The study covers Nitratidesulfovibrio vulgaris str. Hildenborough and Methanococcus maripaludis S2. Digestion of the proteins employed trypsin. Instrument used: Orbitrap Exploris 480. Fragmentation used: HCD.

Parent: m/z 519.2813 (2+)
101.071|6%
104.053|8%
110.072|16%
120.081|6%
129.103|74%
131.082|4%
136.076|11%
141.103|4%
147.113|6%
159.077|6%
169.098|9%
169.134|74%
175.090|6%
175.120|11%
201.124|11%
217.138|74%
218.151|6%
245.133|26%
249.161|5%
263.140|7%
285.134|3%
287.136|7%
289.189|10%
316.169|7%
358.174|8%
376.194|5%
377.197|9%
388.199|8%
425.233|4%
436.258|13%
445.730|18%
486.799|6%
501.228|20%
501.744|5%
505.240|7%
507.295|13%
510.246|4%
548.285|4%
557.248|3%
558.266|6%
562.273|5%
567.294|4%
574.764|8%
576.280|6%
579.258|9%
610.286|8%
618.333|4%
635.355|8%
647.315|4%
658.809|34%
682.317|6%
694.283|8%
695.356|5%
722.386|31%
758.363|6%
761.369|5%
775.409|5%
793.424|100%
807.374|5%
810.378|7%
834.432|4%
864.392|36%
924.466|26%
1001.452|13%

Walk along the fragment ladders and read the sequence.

The precursor has m/z 519.2813 and charge 2+, which gives a neutral mass of 1036.548 Da.

Here is the y series, read from the C-terminus and starting from water plus a proton (19.018):
y1 147.113: +128.095 = K
y2 218.151: +71.038 = A
y3 289.189: +71.038 = A
y4 436.258: +147.069 = F
y5 507.295: +71.037 = A
y6 635.355: +128.060 = Q
y7 722.386: +87.031 = S
y8 793.424: +71.038 = A
y9 924.466: +131.042 = M
The last y ion falls 113.09 short of MH+, which corresponds to L/I

Here is the b series, read from the N-terminus and starting from a proton (1.007):
b2 245.133: +244.126 = possibly F + P, or L/I + M
b3 316.169: +71.036 = A

Record: peptide LMASQAFAAK, matched; mass 1036.538 Da, calculated. The masses do not tell L from I, so that choice is not read from the ladders.

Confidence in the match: very high
Marked peaks: immonium Q (101.071), immonium M (104.053), immonium F (120.081), y1-H2O (129.103), internal AS-CO (131.082), y1 (147.113), internal AS (159.077), y2-NH3 (201.124), a2 (217.138), y2 (218.151), b2 (245.133), internal ASQ (287.136), y3 (289.189), b3 (316.169), internal ASQA (358.174), y4 (436.258), y5 (507.295), y6-NH3 (618.333), y6 (635.355), y7 (722.386), y8-H2O (775.409), y8 (793.424), y9 (924.466)
Probably co-isolated: IKPAFHGLDSDMAR, 3+, precursor 519.94. Ions: y1 (175.120), y3 (377.197), y5 (579.258), y6 (694.283), y7 (807.374), y8 (864.392), y9 (1001.452)